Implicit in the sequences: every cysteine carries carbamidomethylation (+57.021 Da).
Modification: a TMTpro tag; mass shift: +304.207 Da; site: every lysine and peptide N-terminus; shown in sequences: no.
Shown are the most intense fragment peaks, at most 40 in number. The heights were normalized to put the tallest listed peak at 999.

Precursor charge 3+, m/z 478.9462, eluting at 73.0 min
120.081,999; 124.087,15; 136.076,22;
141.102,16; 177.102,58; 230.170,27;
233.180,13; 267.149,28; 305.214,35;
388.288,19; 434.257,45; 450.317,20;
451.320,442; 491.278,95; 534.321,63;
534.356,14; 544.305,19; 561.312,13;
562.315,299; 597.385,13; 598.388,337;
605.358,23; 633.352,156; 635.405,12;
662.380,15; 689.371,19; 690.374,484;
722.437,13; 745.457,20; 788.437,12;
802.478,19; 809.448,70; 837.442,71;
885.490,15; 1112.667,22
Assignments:
y1 451.320
y2 598.388
y3 745.457
y4 802.478
b1 434.257
b2 491.278
b3 562.315
b4 633.352
b5 690.374
b6 837.442
b3-H2O 544.305
a3 534.321
a4 605.358
a5 662.380
a6 809.448
imm. F 120.081
intact tag 305.214
Plausible peptides:
1. EGAAGFFK (confidence 99%)
Modifications: only the fixed ones
Calculated monoisotopic mass: 1433.8164 Da
Precursor mass error: +0.3 ppm
Backbone bonds with an ion: 7 of 7
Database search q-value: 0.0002
Measured neutral mass: 1433.817 Da

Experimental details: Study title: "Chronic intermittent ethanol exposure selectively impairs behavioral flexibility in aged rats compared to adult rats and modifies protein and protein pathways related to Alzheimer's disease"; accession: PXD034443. Source species: Rattus norvegicus. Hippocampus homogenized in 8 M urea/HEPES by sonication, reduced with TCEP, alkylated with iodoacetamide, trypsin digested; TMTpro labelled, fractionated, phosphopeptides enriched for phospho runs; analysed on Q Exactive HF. Recorded for this sample: material: hippocampus; time: young adult (8 weeks old at start); tmt mix: ethanol gavage and water gavage rats; fraction: 8. The digest was prepared with trypsin. Source instrument: Q Exactive HF.